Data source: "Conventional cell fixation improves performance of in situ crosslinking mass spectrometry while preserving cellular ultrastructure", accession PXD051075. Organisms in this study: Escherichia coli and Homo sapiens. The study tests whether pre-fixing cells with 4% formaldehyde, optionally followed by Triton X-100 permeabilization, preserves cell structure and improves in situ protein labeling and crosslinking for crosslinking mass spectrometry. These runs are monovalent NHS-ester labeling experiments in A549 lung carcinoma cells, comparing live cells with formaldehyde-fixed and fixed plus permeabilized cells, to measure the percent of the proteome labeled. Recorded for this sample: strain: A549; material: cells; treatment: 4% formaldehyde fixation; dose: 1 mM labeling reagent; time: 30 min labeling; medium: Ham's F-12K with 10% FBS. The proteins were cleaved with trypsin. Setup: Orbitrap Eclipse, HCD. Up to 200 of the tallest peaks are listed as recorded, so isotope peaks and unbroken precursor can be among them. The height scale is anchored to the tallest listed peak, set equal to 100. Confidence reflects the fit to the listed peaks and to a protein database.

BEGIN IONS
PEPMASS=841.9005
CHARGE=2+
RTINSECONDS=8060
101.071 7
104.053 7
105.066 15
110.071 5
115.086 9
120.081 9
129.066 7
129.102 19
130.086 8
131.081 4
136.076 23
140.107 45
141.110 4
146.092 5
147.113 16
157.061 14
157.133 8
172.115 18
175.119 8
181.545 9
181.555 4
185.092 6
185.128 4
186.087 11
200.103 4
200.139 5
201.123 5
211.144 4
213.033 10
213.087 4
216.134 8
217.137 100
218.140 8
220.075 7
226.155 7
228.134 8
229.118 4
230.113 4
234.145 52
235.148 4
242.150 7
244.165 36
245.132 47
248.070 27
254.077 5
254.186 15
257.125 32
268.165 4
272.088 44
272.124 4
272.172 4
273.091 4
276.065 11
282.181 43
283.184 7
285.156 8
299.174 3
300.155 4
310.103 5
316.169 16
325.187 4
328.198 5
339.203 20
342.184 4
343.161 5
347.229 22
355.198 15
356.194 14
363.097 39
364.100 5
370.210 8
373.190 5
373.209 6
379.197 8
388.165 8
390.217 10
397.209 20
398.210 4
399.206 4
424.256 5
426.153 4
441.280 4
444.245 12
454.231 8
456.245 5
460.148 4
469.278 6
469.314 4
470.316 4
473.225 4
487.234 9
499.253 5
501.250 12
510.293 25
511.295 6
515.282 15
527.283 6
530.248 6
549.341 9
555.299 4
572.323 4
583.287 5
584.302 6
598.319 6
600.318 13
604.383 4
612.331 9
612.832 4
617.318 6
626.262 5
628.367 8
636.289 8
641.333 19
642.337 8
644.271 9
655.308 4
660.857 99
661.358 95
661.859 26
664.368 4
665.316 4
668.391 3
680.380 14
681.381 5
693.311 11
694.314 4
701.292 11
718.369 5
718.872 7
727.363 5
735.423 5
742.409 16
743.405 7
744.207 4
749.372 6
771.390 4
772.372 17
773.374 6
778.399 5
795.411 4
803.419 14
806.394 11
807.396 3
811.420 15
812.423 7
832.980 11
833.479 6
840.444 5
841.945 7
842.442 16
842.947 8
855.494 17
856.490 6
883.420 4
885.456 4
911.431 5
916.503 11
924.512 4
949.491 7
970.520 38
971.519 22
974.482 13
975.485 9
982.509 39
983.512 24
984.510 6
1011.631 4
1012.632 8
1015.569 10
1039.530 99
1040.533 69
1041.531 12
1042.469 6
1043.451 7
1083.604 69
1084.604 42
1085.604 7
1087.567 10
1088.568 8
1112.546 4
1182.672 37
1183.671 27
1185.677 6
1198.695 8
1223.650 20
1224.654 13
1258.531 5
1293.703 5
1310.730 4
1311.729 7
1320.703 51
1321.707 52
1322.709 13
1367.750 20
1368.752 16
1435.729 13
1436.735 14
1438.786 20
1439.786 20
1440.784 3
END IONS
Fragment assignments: 104.053 [imm. M]; 129.102 [y1-H2O]; 130.086 [y1-NH3]; 136.076 [imm. Y]; 147.113 [y1]; 216.134 [y2-H2O]; 220.075 [a2]; 234.145 [y2]; 235.148 [y2 isotope]; 248.070 [b2]; 268.165 [internal GPL]; 339.203 [internal PK(+56.03)G]; 342.184 [internal PLM]; 347.229 [y3]; 363.097 [b3]; 364.100 [b3 isotope]; 397.209 [internal DPK(+56.03)]; 398.210 [internal DPK(+56.03) isotope]; 399.206 [internal GPLM]; 426.153 [internal MMY]; 454.231 [internal DPK(+56.03)G]; 460.148 [b4]; 473.225 [internal PLMM]; 510.293 [y4]; 511.295 [y4 isotope]; 549.341 [internal PK(+56.03)GPL]; 612.331 [y10 2+]; 612.832 [y10 2+ isotope]; 626.262 [b5-H2O]; 636.289 [internal PLMMY]; 641.333 [y5]; 642.337 [y5 isotope]; 644.271 [b5]; 660.857 [y11 2+]; 661.358 [y11 2+ isotope]; 661.859 [y11 2+ 2nd isotope]; 680.380 [internal PK(+56.03)GPLM]; 681.381 [internal PK(+56.03)GPLM isotope]; 701.292 [b6]; 718.369 [y12 2+]; 718.872 [y12 2+ isotope]; 749.372 [internal PLMMYI]; 772.372 [y6]; 773.374 [y6 isotope]; 885.456 [y7]; 911.431 [b8]; 982.509 [y8]; 983.512 [y8 isotope]; 984.510 [y8 2nd isotope]; 1039.530 [y9]; 1040.533 [y9 isotope]; 1041.531 [y9 2nd isotope]; 1042.469 [b9]; 1223.650 [y10]; 1224.654 [y10 isotope]; 1320.703 [y11]; 1321.707 [y11 isotope]; 1322.709 [y11 2nd isotope]; 1435.729 [y12]; 1436.735 [y12 isotope]
Match: SC(+57.02)DPK(+56.03)GPLMMYISK - 0.90
Theoretical neutral mass: 1681.7878 Da; Precursor error: -0.8 ppm; Intensity explained: 43%; Taxon: Homo sapiens; Stretches of unproven order: S1-C2